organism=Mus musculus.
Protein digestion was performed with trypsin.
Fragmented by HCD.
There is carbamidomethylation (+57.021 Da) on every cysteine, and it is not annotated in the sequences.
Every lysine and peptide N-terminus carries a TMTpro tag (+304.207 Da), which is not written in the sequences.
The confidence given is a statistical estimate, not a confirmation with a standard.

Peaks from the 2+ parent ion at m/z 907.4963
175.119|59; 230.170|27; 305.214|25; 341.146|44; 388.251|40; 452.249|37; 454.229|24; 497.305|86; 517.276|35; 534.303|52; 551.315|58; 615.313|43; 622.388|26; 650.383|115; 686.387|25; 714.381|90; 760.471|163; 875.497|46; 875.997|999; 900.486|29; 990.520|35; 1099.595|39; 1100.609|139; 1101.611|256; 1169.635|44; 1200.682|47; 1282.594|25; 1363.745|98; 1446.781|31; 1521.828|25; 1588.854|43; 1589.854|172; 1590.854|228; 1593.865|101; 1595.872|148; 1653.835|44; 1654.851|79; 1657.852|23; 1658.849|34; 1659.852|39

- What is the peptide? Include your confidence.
  M(+15.99)YVPQDLLPVYR
How sure: 99%

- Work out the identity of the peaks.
  * 175.12 = y1
* 305.21 = tag ion
* 452.25 = b1
* 517.28 = y4-NH3
* 534.30 = y4
* 551.32 = b2-CH4SO
* 615.31 = b2
* 650.38 = b3-CH4SO
* 686.39 = a3
* 714.38 = b3
* 760.47 = y6
* 875.50 = y7
* 990.52 = b6-CH4SO
* 1100.61 = y9

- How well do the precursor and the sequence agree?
  Calculated m/z 907.4957 implies an error of +0.6 ppm.

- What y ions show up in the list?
  y1, y4, y6, y7 and y9.

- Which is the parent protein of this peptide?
  Pyridoxal kinase (Pdxk, Q8K183), residues 126 to 137.

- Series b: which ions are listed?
  b1, b2 and b3.